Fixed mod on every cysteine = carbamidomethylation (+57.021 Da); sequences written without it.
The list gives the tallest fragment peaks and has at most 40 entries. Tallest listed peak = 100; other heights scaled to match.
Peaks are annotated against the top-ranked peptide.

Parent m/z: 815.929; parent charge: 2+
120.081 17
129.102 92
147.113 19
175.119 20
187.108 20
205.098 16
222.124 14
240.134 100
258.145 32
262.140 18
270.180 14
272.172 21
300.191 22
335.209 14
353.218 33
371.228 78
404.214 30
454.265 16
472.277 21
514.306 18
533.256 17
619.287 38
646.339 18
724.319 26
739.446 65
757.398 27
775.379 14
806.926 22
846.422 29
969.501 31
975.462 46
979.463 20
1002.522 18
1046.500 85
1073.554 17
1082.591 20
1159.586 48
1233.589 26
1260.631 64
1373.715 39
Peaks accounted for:
- y1-H2O, 129.102
- y1, 147.113
- b2-H2O, 240.134
- b2, 258.145
- y2, 262.140
- b3-H2O, 353.218
- b3, 371.228
- y4, 404.214
- b4-H2O, 454.265
- b4, 472.277
- y5, 533.256
- y6, 646.339
- y7, 775.379
- precursor-H2O++, 806.926
- y8, 846.422
- y9, 975.462
- y10, 1046.500
- y11, 1159.586
- y12, 1260.631
- y13, 1373.715
Top hit: EKLTLAEAELEAADK [very strong]
PTMs: none
Calculated mass: 1629.8461 Da
Matched intensity: 64%
Bonds covered: 12 of 14
Protein's organism: Myxococcus xanthus
Measured neutral mass: 1629.843 Da

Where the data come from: Organism: Myxococcus xanthus DK 1622. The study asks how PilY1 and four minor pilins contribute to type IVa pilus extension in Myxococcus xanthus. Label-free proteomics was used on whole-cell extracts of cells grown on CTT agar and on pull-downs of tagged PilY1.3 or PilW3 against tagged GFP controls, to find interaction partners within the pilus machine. Sample details: strain: DK1622 derivative. Enzymatic digestion was performed using trypsin. Acquisition instrument: Q Exactive.